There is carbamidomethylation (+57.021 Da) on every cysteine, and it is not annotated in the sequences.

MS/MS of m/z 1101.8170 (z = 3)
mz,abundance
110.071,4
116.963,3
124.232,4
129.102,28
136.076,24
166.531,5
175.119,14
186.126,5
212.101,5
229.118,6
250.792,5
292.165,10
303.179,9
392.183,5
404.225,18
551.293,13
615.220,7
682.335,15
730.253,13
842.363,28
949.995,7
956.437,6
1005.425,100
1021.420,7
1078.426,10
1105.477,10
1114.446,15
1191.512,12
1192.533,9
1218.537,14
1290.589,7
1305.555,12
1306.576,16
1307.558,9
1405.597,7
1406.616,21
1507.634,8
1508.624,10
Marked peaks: y1 = 175.119, y2 = 303.179, y3 = 404.225, y4 = 551.293, y5 = 682.335, y6 = 842.363, y7 = 1005.425, y9 = 1218.537, y10 = 1305.555, y11 = 1406.616, b2 = 292.165, b9 = 1078.426, b10 = 1191.512, b11 = 1290.589, b12 = 1405.597, int PN = 212.101, int DL = 229.118, int DLY = 392.183, int PNDCQ = 615.220, Imm-Y = 136.076
ID: KYPNDCQDGLVDLYDTTSNVYCMFTQR
P(correct): 99%
Mods: only the fixed ones
Chemical formula: C141H211N37O49S3
Precursor mass error: -0.8 ppm
Share of listed intensity explained: 67%
Bond coverage: 15 of 26
Order taken from the database: K1-Y2, P3-G9, L13-T16, N19-V20

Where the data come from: The protease here was trypsin. The instrument was Orbitrap Fusion Lumos.